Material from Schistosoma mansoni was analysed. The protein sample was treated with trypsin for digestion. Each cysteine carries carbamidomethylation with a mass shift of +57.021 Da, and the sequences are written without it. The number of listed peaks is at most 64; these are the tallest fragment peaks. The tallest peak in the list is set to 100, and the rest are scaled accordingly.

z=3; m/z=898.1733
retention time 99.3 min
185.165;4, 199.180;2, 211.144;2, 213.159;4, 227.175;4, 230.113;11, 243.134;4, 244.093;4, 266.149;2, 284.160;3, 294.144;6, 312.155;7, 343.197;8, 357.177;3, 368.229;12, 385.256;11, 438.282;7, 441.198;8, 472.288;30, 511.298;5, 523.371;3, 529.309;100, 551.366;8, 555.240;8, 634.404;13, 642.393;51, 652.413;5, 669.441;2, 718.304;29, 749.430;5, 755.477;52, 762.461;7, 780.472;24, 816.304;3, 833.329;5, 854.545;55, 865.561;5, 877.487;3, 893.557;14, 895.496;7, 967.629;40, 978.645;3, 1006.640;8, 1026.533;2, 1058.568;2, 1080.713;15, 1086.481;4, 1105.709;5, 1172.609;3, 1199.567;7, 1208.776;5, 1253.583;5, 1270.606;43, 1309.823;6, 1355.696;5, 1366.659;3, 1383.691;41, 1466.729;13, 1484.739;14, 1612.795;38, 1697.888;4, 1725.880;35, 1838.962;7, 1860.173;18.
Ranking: {"[Gln->pyro-Glu]-QSIENYDPRLAITQLLVLLGSPIR": "99%"}
Matched intensity: 87%
Bond coverage: 18 of 23
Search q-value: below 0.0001
Protein: LLGL domain-containing protein (A0A5K4FD99)
Residues whose order the peaks leave open: Q1-I3, P8-R9, P22-R24
Peak assignments: 385.256 y3 | 472.288 y4 | 529.309 y5 | 642.393 y6 | 755.477 y7 | 854.545 y8 | 967.629 y9 | 1080.713 y10 | 1208.776 y11 | 1309.823 y12 | 1860.173 y17 | 312.155 b3 | 441.198 b4 | 555.240 b5 | 718.304 b6 | 833.329 b7 | 1086.481 b9 | 1199.567 b10 | 1270.606 b11 | 1383.691 b12 | 1484.739 b13 | 1612.795 b14 | 1725.880 b15 | 1838.962 b16 | 368.229 y3-NH3 | 511.298 y5-H2O | 294.144 b3-H2O | 816.304 b7-NH3 | 1253.583 b11-NH3 | 1366.659 b12-NH3 | 1466.729 b13-H2O | 284.160 a3 | 1355.696 a12 | 1697.888 a15 | 185.165 int(LV-CO) | 199.180 int(LL-CO) | 211.144 int(PI) | 213.159 int(LV) | 227.175 int(LL) | 230.113 int(TQ) | 243.134 int(IE) | 244.093 int(EN) | 343.197 int(ITQ) | 357.177 int(IEN) | 438.282 int(PRLA) | 551.366 int(PRLAI) | 652.413 int(PRLAIT)